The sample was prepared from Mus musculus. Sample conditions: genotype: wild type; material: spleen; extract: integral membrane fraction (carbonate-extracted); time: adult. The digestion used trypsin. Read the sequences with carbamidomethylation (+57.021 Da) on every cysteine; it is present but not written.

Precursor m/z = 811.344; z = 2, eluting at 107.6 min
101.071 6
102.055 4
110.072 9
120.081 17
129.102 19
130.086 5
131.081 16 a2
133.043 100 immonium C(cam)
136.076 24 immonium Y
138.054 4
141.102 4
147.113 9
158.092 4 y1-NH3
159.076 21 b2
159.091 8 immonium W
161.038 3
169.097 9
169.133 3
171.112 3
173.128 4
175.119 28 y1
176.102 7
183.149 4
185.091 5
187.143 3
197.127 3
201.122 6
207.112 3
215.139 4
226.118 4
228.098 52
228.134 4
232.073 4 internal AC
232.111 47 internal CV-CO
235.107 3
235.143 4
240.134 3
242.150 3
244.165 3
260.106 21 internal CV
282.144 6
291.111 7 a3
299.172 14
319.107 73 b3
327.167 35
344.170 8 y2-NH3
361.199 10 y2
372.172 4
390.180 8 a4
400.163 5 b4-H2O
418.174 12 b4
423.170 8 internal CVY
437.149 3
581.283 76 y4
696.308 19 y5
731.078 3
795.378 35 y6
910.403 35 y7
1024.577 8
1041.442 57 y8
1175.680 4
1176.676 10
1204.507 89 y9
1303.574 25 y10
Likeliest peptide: SACVYMDVDGYWR
Certainty: 99%
Modified residues: only the fixed ones; Molecular formula: C71H100N18O22S2; Intensity explained: 71%; Backbone bonds with an ion: 10 of 12; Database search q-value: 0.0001; Protein: Macrophage mannose receptor 1 (Mrc1, Q61830); Neutral mass: 1620.673 Da; Order not shown by the fragments: S1-A2, G10-Y11